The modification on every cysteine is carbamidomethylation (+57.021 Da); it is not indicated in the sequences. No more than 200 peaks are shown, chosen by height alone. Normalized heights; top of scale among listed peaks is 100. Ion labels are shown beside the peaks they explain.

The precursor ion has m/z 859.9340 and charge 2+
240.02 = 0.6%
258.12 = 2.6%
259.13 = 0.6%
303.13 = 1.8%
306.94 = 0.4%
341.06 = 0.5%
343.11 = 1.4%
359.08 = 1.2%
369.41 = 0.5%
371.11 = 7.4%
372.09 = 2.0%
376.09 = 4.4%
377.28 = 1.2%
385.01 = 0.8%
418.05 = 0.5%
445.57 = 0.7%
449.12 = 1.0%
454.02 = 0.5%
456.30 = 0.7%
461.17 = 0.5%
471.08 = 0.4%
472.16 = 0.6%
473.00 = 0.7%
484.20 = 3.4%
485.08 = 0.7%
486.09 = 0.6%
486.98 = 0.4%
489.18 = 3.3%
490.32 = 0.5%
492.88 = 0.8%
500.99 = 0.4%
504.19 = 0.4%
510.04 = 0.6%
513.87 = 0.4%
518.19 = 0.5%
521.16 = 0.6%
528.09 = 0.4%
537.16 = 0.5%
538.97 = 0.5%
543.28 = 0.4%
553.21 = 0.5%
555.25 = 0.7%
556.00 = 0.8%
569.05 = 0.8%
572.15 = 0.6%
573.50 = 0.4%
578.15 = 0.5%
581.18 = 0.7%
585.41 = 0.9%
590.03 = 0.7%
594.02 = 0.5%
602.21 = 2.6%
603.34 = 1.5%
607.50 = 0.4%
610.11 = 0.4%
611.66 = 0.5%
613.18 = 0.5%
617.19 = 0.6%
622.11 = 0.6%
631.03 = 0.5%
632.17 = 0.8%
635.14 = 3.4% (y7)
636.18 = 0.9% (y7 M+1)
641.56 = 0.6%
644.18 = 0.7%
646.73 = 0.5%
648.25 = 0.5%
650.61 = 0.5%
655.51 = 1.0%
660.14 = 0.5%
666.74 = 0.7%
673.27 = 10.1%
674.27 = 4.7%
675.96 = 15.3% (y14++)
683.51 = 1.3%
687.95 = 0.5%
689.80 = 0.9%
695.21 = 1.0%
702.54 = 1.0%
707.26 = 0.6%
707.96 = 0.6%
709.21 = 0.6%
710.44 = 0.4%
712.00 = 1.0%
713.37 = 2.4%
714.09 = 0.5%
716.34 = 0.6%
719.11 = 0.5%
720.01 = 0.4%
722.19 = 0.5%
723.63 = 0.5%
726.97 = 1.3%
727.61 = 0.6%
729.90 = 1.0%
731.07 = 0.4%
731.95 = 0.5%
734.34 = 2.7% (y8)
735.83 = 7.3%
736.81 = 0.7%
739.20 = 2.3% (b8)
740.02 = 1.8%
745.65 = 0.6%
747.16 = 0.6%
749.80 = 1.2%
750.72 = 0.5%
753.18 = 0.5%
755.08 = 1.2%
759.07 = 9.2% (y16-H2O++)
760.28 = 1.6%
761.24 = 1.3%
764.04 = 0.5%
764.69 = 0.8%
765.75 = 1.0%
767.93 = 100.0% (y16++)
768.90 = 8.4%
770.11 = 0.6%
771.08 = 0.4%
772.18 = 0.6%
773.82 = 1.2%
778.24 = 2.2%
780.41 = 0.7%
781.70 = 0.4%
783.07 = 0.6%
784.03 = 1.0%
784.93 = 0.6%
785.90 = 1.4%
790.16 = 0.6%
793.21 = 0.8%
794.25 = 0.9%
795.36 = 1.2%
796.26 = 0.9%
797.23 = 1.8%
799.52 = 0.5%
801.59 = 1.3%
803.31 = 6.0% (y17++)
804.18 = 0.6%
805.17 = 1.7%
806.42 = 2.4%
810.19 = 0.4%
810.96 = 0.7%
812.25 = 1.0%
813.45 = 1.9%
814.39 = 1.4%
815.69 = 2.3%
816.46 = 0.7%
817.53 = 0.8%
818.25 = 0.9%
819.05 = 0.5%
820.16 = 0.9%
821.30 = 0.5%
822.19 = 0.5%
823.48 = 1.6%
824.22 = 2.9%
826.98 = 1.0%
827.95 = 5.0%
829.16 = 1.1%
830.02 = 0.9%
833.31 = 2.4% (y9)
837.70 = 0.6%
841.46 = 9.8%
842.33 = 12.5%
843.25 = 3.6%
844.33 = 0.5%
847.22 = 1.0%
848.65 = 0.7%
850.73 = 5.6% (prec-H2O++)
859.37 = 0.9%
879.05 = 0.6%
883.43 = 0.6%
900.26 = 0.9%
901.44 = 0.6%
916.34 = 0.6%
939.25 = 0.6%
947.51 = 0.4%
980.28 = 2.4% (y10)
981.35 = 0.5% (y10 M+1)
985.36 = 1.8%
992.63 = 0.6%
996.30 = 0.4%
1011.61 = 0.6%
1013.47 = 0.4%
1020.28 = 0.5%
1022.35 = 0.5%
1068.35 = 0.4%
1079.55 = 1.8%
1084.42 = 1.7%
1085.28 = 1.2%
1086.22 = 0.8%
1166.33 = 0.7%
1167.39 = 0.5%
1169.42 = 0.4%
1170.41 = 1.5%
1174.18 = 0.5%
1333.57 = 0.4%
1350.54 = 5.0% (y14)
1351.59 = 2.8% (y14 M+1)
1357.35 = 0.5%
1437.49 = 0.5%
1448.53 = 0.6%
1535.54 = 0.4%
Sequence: IAPSPSSVM(+15.99)VVGESGTGK, 99%
Modified residues: oxidation on M9 | Elemental formula: C72H123N19O27S | Monoisotopic mass: 1717.8557 Da | Cleavages seen: 7 of 17 | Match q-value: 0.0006 | Organism: Escherichia coli | Order not fixed by the main ion series: P3-S4, P5-V8, G12-K18

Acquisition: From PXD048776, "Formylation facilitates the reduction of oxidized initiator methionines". The sample was obtained from Escherichia coli. Recorded for this sample: method: C18 nanoLC, Orbitrap Fusion Lumos, positive mode, DDA CID. Proteolysis: trypsin. Dissociation method: CID. Fragment m/z values are accurate only to about 0.5.